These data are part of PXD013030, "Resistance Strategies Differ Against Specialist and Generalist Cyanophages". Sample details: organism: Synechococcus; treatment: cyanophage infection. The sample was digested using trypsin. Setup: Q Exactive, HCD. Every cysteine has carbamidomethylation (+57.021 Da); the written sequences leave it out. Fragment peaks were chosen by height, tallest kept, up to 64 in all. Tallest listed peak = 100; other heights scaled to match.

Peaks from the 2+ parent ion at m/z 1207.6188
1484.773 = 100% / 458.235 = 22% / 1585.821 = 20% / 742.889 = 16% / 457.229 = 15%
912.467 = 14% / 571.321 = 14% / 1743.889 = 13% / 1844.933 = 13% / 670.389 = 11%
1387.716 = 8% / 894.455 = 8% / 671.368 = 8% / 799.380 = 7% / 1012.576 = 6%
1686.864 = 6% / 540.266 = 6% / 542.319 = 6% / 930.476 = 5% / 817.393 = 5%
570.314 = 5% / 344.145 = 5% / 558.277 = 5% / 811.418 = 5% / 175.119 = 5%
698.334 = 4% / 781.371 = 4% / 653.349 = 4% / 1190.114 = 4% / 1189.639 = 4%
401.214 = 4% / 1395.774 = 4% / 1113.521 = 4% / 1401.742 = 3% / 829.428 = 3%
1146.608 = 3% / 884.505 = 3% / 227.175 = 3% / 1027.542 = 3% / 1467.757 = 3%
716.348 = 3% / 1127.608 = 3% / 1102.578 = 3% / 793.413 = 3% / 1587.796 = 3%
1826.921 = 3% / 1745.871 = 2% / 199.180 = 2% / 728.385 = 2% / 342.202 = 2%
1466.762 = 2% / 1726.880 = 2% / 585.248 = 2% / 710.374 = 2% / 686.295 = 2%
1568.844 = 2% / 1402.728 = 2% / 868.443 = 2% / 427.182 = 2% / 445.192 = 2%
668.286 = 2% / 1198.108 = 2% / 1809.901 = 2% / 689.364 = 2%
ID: LIDDITGTTPPYDQTIVLGPER 0.90
Modifications: none | Chemical formula: C107H172N26O37 | Theoretical neutral mass: 2413.2377 Da | Precursor mass error: -6.1 ppm | Matched intensity: 74% | Bonds covered: 16 of 21 | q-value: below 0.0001 | Neutral mass: 2413.223 Da | Residues the ladder does not order: P11-Y12, Q14-I16, P20-E21
Ions assigned:
| m/z | ion |
|---|---|
| 175.119 | y1+ |
| 401.214 | y3+ |
| 458.235 | y4+ |
| 571.321 | y5+ |
| 670.389 | y6+ |
| 1012.576 | y9+ |
| 1127.608 | y10+ |
| 1387.716 | y12+ |
| 1484.773 | y13+ |
| 742.889 | y13++ |
| 1585.821 | y14+ |
| 793.413 | y14++ |
| 1686.864 | y15+ |
| 1743.889 | y16+ |
| 1844.933 | y17+ |
| 227.175 | b2+ |
| 342.202 | b3+ |
| 457.229 | b4+ |
| 570.314 | b5+ |
| 728.385 | b7+ |
| 829.428 | b8+ |
| 930.476 | b9+ |
| 1466.762 | y13-H2O+ |
| 1467.757 | y13-NH3+ |
| 653.349 | b6-H2O+ |
| 710.374 | b7-H2O+ |
| 811.418 | b8-H2O+ |
| 912.467 | b9-H2O+ |
| 199.180 | a2+ |
| 542.319 | a5+ |
| 344.145 | internal IDD |
| 445.192 | internal DDIT |